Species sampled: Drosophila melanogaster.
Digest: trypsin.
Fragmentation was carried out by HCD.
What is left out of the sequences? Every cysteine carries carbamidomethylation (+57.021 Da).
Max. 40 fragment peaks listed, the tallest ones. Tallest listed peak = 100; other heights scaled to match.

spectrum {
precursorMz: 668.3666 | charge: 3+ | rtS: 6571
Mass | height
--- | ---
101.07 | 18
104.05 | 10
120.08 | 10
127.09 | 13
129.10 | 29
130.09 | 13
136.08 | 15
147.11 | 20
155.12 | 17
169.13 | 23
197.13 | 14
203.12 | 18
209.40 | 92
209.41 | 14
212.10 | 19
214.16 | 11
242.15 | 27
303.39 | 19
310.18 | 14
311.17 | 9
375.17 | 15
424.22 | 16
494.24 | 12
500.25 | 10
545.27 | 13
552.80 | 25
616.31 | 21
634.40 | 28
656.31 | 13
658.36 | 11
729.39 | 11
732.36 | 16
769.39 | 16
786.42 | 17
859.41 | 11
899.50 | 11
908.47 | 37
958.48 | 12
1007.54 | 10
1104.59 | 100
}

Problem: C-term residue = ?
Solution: Lysine, symbol K.

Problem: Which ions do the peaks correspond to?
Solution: imm Q = 101.07, y1-H2O = 129.10, y1-NH3 = 130.09, imm Y = 136.08, y1 = 147.11, internal PVN = 311.17, internal PNY = 375.17, b5 = 545.27, y9 2+ = 552.80, internal PNYLQ = 616.31, y5 = 634.40, b6 = 658.36, internal PNYLQI = 729.39, b7-NH3 = 769.39, b7 = 786.42, b8 = 899.50, y7 = 908.47, y8 = 1007.54, y9 = 1104.59

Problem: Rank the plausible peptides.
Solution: LGPNYLQIPVNCPYKVK - 0.99

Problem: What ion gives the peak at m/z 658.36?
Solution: The peak at m/z 658.36 is b6: the first 6 residues (LGPNYL), charge 1+.